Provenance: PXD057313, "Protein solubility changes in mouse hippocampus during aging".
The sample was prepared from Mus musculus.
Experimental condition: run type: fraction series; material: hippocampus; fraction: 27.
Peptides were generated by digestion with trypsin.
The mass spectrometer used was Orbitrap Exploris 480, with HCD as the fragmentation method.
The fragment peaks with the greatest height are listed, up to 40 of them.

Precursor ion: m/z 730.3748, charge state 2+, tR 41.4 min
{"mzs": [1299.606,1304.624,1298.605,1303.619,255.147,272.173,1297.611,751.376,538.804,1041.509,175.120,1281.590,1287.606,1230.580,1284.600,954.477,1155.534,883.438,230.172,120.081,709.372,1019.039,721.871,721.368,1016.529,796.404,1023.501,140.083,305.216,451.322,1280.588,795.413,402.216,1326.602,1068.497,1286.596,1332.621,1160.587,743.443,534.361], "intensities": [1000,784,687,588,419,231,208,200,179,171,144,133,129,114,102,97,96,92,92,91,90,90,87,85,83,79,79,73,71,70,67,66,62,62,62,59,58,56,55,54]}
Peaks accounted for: 175.12 is y1 +R | 272.17 is y2 +P | 751.38 is y7 | 1068.50 is y10 +TSE | 709.37 is b4 | 796.40 is b5 +S | 883.44 is b6 +S | 954.48 is b7 +A | 1041.51 is b8 +S | 255.15 is y2-NH3 | 402.22 is y3-NH3 | 1023.50 is b8-H2O | 721.37 is prec-H2O++ | 120.08 is F immonium | 305.22 is cleaved tag | 721.87 is prec-H2O++ isotope
Rank 1: (+304.21)-STSESSASFPR
Chance of being right: 0.99
Formula: C55[13C]7H99N15[15N]2O23
Theoretical neutral mass: 1458.7275 Da
Intensity explained: 30%
Cleavages seen: 8 of 10
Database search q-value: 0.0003
Taxon: Mus musculus
Neutral mass: 1458.735 Da
Order not shown by the fragments: T2-E4